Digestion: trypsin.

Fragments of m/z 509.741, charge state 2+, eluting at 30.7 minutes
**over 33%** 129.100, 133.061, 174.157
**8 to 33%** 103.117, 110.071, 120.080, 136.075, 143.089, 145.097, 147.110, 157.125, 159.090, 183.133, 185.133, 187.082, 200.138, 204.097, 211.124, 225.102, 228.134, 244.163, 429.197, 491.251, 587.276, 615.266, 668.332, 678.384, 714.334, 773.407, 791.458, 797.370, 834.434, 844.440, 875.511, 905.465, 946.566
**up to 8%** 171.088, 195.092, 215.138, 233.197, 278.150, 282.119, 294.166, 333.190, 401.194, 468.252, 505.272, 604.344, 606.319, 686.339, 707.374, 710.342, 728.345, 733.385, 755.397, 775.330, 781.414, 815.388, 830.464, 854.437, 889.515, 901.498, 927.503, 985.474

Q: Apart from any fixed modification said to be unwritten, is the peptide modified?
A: Modifications to report: none.

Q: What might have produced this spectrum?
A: SHGFWVTAN - secure, 99%

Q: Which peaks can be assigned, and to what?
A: immonium H = 110.07, immonium F = 120.08, y(1) = 133.06, immonium W = 159.09, y(2) = 204.10, b(3) = 282.12, b(5) = 615.27, a(6) = 686.34, b(6) = 714.33, b(7)-H2O = 797.37, b(7) = 815.39

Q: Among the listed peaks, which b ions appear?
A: b3, b5, b6 and b7.

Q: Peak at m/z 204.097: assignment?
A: The identity of the m/z 204.097 peak is y(2): the last 2 residues (AN), charge 1+.

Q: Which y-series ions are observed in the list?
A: y1 and y2.

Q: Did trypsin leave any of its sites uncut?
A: It has none.